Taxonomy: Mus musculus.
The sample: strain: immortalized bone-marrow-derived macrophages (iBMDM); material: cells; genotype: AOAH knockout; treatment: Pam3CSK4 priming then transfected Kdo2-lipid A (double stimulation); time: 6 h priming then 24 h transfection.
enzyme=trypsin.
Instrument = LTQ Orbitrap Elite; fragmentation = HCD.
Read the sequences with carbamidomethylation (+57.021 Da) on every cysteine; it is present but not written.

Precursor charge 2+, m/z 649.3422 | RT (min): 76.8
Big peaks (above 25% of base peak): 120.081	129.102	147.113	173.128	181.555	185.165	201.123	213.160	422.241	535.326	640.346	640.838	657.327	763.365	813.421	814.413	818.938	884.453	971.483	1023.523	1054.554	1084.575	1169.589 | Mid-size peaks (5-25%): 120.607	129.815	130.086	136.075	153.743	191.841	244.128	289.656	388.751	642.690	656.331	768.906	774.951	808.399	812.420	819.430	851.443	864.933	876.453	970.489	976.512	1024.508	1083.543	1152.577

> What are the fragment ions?
y1: 147.11
y3: 422.24
y4: 535.33
y6: 813.42
y8: 1054.55
y9: 1169.59
b2: 244.13
b6: 763.37
b7: 876.45
b8: 1023.52
y1-H2O: 129.10
y1-NH3: 130.09
y9-NH3: 1152.58
prec-H2O++: 640.35
prec-NH3++: 640.84
F immonium: 120.08
Y immonium: 136.08

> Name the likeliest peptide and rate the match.
  KDQIYDIFQK - 99%

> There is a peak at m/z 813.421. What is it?
m/z: 813.421 | Ion: y6 | Description: the last 6 residues (YDIFQK), charge 1+

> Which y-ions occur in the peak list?
y1, y3, y4, y6, y8 and y9.